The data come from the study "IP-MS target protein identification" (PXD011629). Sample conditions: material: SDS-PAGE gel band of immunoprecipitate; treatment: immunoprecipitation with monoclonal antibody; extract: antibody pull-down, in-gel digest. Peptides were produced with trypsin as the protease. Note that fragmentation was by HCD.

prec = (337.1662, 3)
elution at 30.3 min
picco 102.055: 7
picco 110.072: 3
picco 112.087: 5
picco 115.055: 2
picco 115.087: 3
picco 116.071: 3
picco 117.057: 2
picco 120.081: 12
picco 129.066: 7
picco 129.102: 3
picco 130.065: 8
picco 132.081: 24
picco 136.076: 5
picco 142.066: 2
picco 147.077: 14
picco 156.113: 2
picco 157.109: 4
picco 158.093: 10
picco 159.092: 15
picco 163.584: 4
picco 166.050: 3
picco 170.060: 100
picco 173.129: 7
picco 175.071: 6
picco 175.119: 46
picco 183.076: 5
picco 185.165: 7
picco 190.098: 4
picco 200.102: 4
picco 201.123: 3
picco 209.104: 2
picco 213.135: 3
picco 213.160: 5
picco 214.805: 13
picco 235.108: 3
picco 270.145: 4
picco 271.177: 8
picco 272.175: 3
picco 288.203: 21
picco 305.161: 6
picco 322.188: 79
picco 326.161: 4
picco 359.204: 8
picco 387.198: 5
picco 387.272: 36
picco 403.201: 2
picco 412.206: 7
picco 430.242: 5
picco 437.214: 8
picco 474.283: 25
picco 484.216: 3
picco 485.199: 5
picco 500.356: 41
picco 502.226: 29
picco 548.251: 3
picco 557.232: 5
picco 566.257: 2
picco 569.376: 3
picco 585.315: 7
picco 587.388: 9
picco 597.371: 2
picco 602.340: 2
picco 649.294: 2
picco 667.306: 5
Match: WRTEDFR
Est. probability: 99%
Modifications: none | Elemental formula: C45H64N14O13 | Monoisotopic mass: 1008.4777 Da | Mass error: -0.9 ppm | Matched intensity: 37% | Backbone bonds with an ion: 6 of 6 | Protein: U2 snRNP-associated SURP motif-containing protein (U2SURP, O15042) | Observed mass: 1008.477 Da | Residues whose order the peaks leave open: none
Annotation: imm. E = 102.055, imm. R-NH3 = 112.087, imm. F = 120.081, y1-H2O = 157.109, y1-NH3 = 158.093, imm. W = 159.092, b2-NH3^2 = 163.584, y1 = 175.119, y2-NH3 = 305.161, y2 = 322.188, b2-NH3 = 326.161, int RTE = 387.198, y6-H2O^2 = 403.201, y6^2 = 412.206, y3 = 437.214, int RTED = 502.226, y4-H2O = 548.251, y4 = 566.257, y5-H2O = 649.294, y5 = 667.306